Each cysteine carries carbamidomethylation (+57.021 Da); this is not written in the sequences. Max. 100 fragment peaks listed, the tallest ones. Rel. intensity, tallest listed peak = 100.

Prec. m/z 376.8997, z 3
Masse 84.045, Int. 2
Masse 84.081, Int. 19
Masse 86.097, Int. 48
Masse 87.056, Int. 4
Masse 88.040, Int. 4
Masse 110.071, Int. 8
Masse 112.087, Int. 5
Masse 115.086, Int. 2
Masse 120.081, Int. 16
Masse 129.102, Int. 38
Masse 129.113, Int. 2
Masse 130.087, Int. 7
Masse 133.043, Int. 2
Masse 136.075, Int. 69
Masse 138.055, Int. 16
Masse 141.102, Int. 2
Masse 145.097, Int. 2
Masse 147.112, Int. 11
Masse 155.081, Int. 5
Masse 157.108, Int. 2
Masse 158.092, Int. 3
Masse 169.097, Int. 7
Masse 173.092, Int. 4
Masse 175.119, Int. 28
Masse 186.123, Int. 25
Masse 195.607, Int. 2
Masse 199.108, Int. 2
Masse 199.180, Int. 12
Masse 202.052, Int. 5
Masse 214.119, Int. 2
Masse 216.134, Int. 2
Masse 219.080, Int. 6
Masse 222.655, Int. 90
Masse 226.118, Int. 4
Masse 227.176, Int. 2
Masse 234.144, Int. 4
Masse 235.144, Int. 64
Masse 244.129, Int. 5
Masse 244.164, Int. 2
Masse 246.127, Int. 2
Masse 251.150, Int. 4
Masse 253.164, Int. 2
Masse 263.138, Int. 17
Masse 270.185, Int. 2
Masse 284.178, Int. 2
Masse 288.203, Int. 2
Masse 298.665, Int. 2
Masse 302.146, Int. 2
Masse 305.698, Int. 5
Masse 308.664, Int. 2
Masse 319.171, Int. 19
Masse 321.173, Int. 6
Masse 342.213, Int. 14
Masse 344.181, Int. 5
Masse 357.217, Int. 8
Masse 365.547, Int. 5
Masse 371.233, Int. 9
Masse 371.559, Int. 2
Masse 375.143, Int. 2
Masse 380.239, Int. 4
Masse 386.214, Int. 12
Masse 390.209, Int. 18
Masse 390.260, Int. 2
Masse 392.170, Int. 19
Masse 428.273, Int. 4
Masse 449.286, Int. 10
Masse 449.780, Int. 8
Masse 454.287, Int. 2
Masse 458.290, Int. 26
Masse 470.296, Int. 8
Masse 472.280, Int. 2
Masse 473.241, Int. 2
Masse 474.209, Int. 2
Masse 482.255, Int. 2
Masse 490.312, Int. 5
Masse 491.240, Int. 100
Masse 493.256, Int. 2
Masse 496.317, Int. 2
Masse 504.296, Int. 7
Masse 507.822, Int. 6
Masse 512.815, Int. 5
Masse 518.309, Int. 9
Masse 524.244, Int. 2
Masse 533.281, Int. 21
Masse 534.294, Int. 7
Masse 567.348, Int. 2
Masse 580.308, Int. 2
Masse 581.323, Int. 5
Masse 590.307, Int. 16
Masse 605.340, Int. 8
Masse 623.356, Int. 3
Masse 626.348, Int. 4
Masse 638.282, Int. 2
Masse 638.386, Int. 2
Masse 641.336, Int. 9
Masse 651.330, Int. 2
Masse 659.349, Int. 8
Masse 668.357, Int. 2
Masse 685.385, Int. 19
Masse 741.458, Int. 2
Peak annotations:
175.119	y_1 +R
288.203	y_2 +L
222.655	y_3^2 +R
371.233	b_3 +KIE
685.385	b_6 +SLN
157.108	y_1-H2O
158.092	y_1-NH3
668.357	b_6-NH3
84.045	E-H2O immonium
84.081	K-NH3 immonium
86.097	L/I immonium
87.056	N immonium
112.087	R-NH3 immonium
129.113	R immonium
Likeliest peptide: KIESLNRLR
P(correct): 35%
Not ruled out: something else - 65%
Precursor neutral mass: 1127.677 Da
Apparently also in the isolation window: LLKDPATAGSR [z=3] - b_2 227.176, y_3 319.171, y_4 390.209, b_4 470.296, b_5 567.348, b_6 638.386, y_7 659.349

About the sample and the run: Derived from Nasonia vitripennis. The proteins underwent trypsin digestion. Which instrument? Q Exactive HF.